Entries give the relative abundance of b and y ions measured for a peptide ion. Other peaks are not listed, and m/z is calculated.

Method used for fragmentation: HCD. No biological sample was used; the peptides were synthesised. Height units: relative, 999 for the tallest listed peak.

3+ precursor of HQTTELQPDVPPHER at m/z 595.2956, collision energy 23
318.167 384 y5²⁺
355.677 307 b6²⁺
367.701 154 y6²⁺
419.706 154 b7²⁺
473.741 922 y8²⁺
538.273 154 y4
575.280 77 b10²⁺
597.263 538 b5
635.326 845 y5
710.347 384 b6
734.394 154 y6
838.405 692 b7
946.474 999 y8
1050.485 154 b9
1149.553 154 b10

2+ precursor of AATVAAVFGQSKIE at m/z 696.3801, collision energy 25
143.081 100 b2
148.060 310 y1
244.129 430 b3
261.145 819 y2
343.198 450 b4
389.239 230 y3
414.235 430 b5
476.271 310 y4
485.272 599 b6
525.285 30 y10²⁺
574.819 40 y11²⁺
584.340 579 b7
604.330 130 y5
625.343 30 y12²⁺
661.352 909 y6
731.409 150 b8
788.430 50 b9
808.420 999 y7
907.488 490 y8
916.489 100 b10
978.525 639 y9
1003.521 160 b11
1049.563 689 y10
1131.616 310 b12
1148.631 110 y11
1244.700 130 b13
1249.679 50 y12

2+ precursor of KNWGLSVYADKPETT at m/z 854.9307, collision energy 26
120.066 40 y1
221.113 80 y2
243.145 190 b2
447.209 999 y4
486.246 70 b4
575.304 400 y5
599.330 410 b5
686.362 160 b6
690.330 220 y6
744.878 450 b13²⁺
761.368 260 y7
785.430 400 b7
790.883 110 y14²⁺
795.402 460 b14²⁺
924.431 589 y8
948.494 200 b8
1019.531 180 b9
1023.499 160 y9
1110.531 380 y10
1134.558 470 b10
1223.615 80 y11
1262.653 480 b11
1280.637 200 y12
1466.716 180 y13

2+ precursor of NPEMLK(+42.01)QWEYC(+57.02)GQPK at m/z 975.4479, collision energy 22
212.103 240 b2
244.166 999 y2
341.146 290 b3
372.224 80 y3
429.246 200 y4
472.186 370 b4
585.270 410 b5
589.276 310 y5
739.858 30 y11²⁺
752.340 380 y6
755.376 549 b6
805.379 70 y12²⁺
869.900 160 y13²⁺
881.382 440 y7
883.434 539 b7
918.426 739 y14²⁺
1067.462 909 y8
1069.514 340 b8
1195.520 879 y9
1198.556 280 b9
1361.620 130 b10
1365.626 669 y10
1478.710 370 y11
1521.650 100 b11
1578.672 30 b12
1609.750 240 y12
1706.730 400 b13

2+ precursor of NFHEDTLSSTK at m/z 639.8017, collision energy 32
147.113 110 y1
248.160 80 y2
262.119 40 b2
335.193 80 y3
399.178 150 b3
422.225 110 y4
509.246 999 y9²⁺
528.220 70 b4
535.309 30 y5
582.780 130 y10²⁺
636.356 90 y6
643.247 40 b5
744.295 40 b6
751.383 180 y7
857.379 40 b7
880.426 350 y8
944.411 20 b8
1017.485 260 y9

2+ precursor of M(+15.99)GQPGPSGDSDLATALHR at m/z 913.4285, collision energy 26
175.119 30 y1
205.064 30 b2
312.178 40 y2
333.123 220 b3
425.262 30 y3
487.197 30 b5
496.299 20 y4
597.347 30 y5
668.384 30 y6
670.334 30 y13²⁺
747.371 999 y15²⁺
781.468 50 y7
811.400 30 y16²⁺
983.527 60 y9
1155.575 30 y11
1339.660 60 y13
1396.682 20 y14
1493.734 220 y15

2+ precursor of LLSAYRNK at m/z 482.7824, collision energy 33
147.113 30 y1
227.175 120 b2
261.156 20 y2
314.207 20 b3
326.182 20 y5²⁺
369.698 100 y6²⁺
417.257 20 y3
426.240 90 y7²⁺
580.320 90 y4
651.357 130 y5
738.389 999 y6
818.452 10 b7
851.473 150 y7

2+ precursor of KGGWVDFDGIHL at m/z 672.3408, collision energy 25
186.124 490 b2
269.161 509 y2
429.224 50 b4
439.266 230 y4
528.293 90 b5
606.793 999 b11²⁺
643.320 110 b6
701.362 80 y6
816.389 120 y7
905.415 190 b8
915.457 90 y8
962.437 30 b9
1075.521 559 b10
1158.558 30 y10
1215.579 160 y11

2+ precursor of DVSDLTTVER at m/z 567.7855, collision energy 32
175.119 130 y1
215.103 320 b2
302.135 50 b3
304.162 50 y2
403.230 60 y3
417.162 70 b4
504.278 220 y4
530.246 20 b5
605.325 549 y5
718.409 320 y6
833.436 250 y7
920.468 999 y8

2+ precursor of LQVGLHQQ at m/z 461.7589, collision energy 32
147.076 40 y1
242.150 759 b2
275.135 130 y2
291.653 30 y5²⁺
341.218 40 b3
412.194 480 y3
525.278 80 y4
582.299 500 y5
648.383 30 b6
681.368 999 y6
809.426 60 y7

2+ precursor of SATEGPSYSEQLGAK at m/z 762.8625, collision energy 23
147.113 90 y1
159.076 130 b2
218.150 50 y2
260.124 260 b3
275.171 290 y3
388.255 120 y4
389.167 300 b4
446.188 330 b5
516.314 80 y5
540.272 250 y10²⁺
543.241 20 b6
568.783 390 y11²⁺
630.273 50 b7
633.304 320 y12²⁺
645.357 90 y6
683.828 999 y13²⁺
719.346 40 y14²⁺
732.389 529 y7
793.336 90 b8
880.368 20 b9
895.452 180 y8
982.484 80 y9
1009.411 20 b10
1079.537 939 y10
1136.558 949 y11
1250.554 60 b12
1265.601 150 y12
1307.575 10 b13
1366.649 40 y13
1378.612 30 b14

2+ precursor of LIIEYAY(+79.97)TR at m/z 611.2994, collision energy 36
175.119 150 y1
227.175 589 b2
276.167 70 y2
295.620 20 y4²⁺
340.259 40 b3
377.152 30 y5²⁺
469.302 20 b4
519.196 140 y3
590.233 390 y4
753.297 999 y5
882.339 400 y6
995.423 869 y7
1108.507 40 y8

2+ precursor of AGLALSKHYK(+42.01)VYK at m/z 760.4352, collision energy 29
147.113 170 y1
242.150 609 b3
310.176 719 y2
313.187 659 b4
409.245 250 y3
426.271 90 b5
547.803 90 y8²⁺
556.317 440 b10²⁺
579.350 190 y4
604.345 350 y9²⁺
605.851 569 b11²⁺
639.864 450 y10²⁺
641.398 70 b7
687.382 320 b12²⁺
696.406 360 y11²⁺
724.917 160 y12²⁺
742.413 360 y5
879.472 829 y6
941.520 90 b9
1007.567 250 y7
1094.599 999 y8
1111.626 320 b10
1207.683 410 y9
1210.694 490 b11
1278.720 100 y10
1373.758 80 b12

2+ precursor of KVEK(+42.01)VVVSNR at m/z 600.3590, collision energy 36
175.119 130 y1
228.171 80 b2
289.162 30 y2
357.213 70 b3
376.194 190 y3
422.256 20 y7²⁺
475.262 270 y4
527.319 60 b4
574.331 559 y5
626.387 70 b5
673.399 559 y6
725.456 50 b6
824.524 20 b7
843.505 420 y7
972.547 999 y8
1071.616 500 y9